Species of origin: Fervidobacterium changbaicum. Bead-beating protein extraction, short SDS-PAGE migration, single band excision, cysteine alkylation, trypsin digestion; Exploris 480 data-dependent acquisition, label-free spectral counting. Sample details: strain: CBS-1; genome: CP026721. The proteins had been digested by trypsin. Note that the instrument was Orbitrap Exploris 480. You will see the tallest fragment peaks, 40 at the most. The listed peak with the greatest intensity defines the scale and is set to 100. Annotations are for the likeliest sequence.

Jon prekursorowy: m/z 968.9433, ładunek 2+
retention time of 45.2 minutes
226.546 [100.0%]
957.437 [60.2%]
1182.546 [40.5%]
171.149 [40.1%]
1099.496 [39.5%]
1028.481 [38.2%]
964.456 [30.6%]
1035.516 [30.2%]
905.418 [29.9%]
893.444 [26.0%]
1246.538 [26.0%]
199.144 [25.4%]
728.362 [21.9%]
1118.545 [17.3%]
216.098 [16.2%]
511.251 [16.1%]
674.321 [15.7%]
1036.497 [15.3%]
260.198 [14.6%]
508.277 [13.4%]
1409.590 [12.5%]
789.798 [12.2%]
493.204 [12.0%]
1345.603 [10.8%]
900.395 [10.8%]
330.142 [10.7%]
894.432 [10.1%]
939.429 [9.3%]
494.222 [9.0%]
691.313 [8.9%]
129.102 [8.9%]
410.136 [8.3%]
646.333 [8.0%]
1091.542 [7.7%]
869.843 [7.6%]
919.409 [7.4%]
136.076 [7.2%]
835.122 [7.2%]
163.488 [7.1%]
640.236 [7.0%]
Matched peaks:
y9 957.437
y12-CH4SO 1182.546
a2 171.149
y11 1099.496
y10 1028.481
y12 1246.538
b2 199.144
y6 728.362
TN internal 216.098
b5-NH3 511.251
b6-NH3 674.321
y2 260.198
y4 508.277
y13 1409.590
TNNY internal 493.204
y13-CH4SO 1345.603
TNN internal 330.142
y9-H2O 939.429
y1-H2O 129.102
y17++ 919.409
immonium Y 136.076
Peptide: VVTNNYM(+15.99)AAGGDGYTM(+15.99)LK
Est. probability: 0.99
Elemental formula: C82H129N21O29S2
Bonds covered: 10 of 17
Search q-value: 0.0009
Protein: Bifunctional UDP-sugar hydrolase/5'-nucleotidase (CBS1_01430, A0ABX5QQ00)
Measured neutral mass: 1935.872 Da
Order not fixed by the main ion series: T3-N5, G10-D12, G13-Y14, T15-M16, L17-K18